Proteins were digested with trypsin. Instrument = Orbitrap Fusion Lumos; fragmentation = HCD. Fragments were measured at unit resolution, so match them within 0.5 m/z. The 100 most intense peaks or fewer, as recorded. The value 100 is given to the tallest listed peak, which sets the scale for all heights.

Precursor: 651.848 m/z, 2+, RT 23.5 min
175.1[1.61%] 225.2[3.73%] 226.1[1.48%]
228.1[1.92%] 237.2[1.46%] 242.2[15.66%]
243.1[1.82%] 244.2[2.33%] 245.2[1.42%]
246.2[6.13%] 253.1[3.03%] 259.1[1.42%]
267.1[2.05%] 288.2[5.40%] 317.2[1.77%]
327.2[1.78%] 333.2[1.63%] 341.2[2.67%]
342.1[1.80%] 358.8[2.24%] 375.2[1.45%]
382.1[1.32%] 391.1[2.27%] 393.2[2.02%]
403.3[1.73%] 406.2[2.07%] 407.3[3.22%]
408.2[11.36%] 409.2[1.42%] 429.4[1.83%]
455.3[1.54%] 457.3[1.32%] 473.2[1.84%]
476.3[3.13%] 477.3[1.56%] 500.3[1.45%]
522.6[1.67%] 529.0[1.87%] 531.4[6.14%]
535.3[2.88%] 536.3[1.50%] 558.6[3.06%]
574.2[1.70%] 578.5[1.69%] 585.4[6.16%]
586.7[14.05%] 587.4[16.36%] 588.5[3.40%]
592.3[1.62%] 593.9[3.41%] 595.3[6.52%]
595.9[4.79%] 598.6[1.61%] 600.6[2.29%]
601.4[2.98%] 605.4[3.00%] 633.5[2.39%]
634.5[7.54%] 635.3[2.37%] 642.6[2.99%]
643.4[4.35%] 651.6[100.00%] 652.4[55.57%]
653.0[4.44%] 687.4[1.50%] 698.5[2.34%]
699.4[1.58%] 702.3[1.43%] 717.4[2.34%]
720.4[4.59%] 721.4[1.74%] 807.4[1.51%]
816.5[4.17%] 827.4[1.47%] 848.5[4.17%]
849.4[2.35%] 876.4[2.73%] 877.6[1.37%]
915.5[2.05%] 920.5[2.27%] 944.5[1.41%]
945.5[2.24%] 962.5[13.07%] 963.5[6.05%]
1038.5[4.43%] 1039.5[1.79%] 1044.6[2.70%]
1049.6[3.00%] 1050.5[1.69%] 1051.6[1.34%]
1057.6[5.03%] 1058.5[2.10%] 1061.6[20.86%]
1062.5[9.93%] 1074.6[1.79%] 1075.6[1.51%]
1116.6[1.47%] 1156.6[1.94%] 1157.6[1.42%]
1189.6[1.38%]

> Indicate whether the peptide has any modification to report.
No.

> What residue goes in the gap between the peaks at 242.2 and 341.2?
Subtraction gives 99.0, which matches the residue mass of valine (V) (99.1).

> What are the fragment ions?
mz,ion
246.2,y2
375.2,y3
476.3,y4
605.4,y5
720.4,y6
848.5,y7
962.5,y8
1061.6,y9
531.4,y9++
1189.6,y10
595.3,y10++
242.2,b2
341.2,b3
455.3,b4
698.5,b6
827.4,b7
1057.6,b9
1156.6,b10
702.3,y6-H2O
944.5,y8-H2O
945.5,y8-NH3
1044.6,y9-NH3
225.2,b2-NH3
721.4,y6 isotope
849.4,y7 isotope
963.5,y8 isotope
1058.5,b9 isotope
1062.5,y9 isotope
1157.6,b10 isotope

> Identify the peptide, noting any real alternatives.
IQVNKDETEVK [99%]

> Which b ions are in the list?
b2, b3, b4, b6, b7, b9 and b10.

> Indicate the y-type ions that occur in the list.
y2, y3, y4, y5, y6, y7, y8, y9 and y10.

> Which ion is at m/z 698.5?
m/z 698.5 corresponds to b6, i.e. the first 6 residues (IQVNKD), charge 1+.

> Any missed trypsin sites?
missed=1; after K5.